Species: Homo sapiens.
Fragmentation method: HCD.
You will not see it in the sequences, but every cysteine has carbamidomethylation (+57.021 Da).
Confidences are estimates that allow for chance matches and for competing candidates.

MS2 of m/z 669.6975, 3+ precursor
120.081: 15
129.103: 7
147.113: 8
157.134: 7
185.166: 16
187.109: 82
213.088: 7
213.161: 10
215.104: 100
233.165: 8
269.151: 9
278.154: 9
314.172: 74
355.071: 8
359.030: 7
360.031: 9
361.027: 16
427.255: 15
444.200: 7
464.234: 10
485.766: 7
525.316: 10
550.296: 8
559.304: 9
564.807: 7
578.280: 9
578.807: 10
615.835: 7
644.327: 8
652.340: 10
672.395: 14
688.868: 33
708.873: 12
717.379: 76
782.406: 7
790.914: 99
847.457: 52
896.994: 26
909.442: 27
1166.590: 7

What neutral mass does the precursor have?
Take the m/z, subtract 1.00728, multiply what remains by 3, and you get 2006.071 Da.

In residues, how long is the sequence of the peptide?
The peptide has 17 residues.

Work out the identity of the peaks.
y1 +K 147.113
y2 +M 278.154
y3 +W 464.234
y4 +N 578.280
y7 +PPH 909.442
y9 +TR 1166.590
y11++ +PL 688.868
y12++ +G 717.379
y13++ +F 790.914
y14++ +L 847.457
y15++ +V 896.994
b2 +DV 215.104
b3 +V 314.172
b4 +L 427.255
y1-H2O 129.103
y13-NH3++ 782.406
a2 187.109
int. VL-CO 185.166
int. VL 213.161
F immonium 120.081

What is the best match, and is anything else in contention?
- DVVLFGPLTRPPHNWMK [99%]

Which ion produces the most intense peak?
m/z 215.104 is assigned as b2, that is, the first 2 residues (DV), charge 1+.

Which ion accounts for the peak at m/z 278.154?
The peak at m/z 278.154 belongs to y2, i.e. the last 2 residues (MK), charge 1+.